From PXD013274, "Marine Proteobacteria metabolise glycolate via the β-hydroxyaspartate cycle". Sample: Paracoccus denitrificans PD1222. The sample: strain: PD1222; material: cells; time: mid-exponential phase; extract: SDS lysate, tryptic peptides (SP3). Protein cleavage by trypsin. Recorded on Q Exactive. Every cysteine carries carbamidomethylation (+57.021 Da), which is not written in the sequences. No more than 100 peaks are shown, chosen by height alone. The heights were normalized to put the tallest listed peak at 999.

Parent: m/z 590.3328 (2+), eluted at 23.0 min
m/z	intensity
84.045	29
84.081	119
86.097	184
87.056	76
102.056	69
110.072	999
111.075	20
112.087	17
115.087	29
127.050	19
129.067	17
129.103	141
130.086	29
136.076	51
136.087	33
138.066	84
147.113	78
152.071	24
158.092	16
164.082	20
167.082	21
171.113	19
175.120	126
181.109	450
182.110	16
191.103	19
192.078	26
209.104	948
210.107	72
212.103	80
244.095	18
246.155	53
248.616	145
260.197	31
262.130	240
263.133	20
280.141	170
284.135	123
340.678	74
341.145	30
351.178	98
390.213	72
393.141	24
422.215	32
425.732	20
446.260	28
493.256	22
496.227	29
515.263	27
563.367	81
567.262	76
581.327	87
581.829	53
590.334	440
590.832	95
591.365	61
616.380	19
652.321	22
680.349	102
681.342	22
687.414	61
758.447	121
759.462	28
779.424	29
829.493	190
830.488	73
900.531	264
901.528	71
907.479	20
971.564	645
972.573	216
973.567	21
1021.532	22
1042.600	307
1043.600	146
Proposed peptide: HAAAAAALQVTR
Probability: 0.99
Theoretical neutral mass: 1178.6520 Da | Mass error: -0.8 ppm | Explained intensity: 74% | Cleavages seen: 8 of 11 | Source protein: Ribokinase (rbsK, A1B4F5) | Protein positions: 257-268 | Protein's organism: Paracoccus denitrificans | Neutral mass: 1178.651 Da
Assignments: 84.05 -> immonium Q-NH3 | 86.10 -> immonium L/I | 110.07 -> immonium H | 111.08 -> immonium H isotope | 112.09 -> immonium R-NH3 | 158.09 -> y1-NH3 | 175.12 -> y1 | 181.11 -> a2 | 182.11 -> a2 isotope | 209.10 -> b2 | 210.11 -> b2 isotope | 262.13 -> b3-H2O | 263.13 -> b3-H2O isotope | 280.14 -> b3 | 351.18 -> b4 | 422.22 -> b5 | 493.26 -> b6 | 581.33 -> prec-H2O++ | 581.83 -> prec-H2O++ isotope | 590.33 -> prec++ | 590.83 -> prec++ isotope | 616.38 -> y5 | 687.41 -> y6 | 758.45 -> y7 | 829.49 -> y8 | 900.53 -> y9 | 901.53 -> y9 isotope | 971.56 -> y10 | 972.57 -> y10 isotope | 973.57 -> y10 2nd isotope | 1042.60 -> y11 | 1043.60 -> y11 isotope